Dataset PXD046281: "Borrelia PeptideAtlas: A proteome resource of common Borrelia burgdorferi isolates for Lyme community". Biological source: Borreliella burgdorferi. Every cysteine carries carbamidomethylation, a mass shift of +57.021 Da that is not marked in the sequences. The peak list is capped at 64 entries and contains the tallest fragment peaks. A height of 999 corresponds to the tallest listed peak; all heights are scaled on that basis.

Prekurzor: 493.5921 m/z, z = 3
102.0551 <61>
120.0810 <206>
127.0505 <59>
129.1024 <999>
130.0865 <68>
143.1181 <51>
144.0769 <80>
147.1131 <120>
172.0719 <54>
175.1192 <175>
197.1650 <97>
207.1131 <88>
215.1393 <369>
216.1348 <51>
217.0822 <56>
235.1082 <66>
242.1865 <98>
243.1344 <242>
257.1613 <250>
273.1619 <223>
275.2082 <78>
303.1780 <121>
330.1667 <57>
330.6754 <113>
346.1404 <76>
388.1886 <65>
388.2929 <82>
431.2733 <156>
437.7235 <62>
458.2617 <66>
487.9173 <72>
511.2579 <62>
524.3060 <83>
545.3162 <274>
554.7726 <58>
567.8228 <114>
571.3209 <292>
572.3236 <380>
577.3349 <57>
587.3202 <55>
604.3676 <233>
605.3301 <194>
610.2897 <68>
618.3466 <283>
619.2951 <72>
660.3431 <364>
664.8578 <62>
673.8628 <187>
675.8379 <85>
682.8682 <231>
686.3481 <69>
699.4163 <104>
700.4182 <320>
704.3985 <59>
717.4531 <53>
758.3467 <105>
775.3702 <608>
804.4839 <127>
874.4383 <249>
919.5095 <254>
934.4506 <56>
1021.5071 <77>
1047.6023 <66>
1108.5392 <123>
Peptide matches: {"KLESFVDN[+0.9840]NKQR": "very high"}
Molecular formula: C63H103N19O22
Mass error: +1.3 ppm
Matched intensity: 52%
Observed mass: 1477.754 Da
Order not fixed by the main ion series: none
Fragment matches:
175.1192  y1
303.1780  y2
431.2733  y3
545.3162  y4
273.1619  y4^2
660.3431  y5
330.6754  y5^2
775.3702  y6
388.1886  y6^2
874.4383  y7
437.7235  y7^2
1021.5071  y8
511.2579  y8^2
1108.5392  y9
554.7726  y9^2
619.2951  y10^2
675.8379  y11^2
242.1865  b2
458.2617  b4
605.3301  b5
704.3985  b6
934.4506  b8
758.3467  y6-17
610.2897  y10-18^2
587.3202  b5-18
577.3349  a5
487.9173  precursor-17^3
207.1131  int. SF-28
215.1393  int. LE-28
217.0822  int. ES
235.1082  int. SF
243.1344  int. LE
257.1613  int. KQ
330.1667  int. LES
102.0551  E immonium
120.0810  F immonium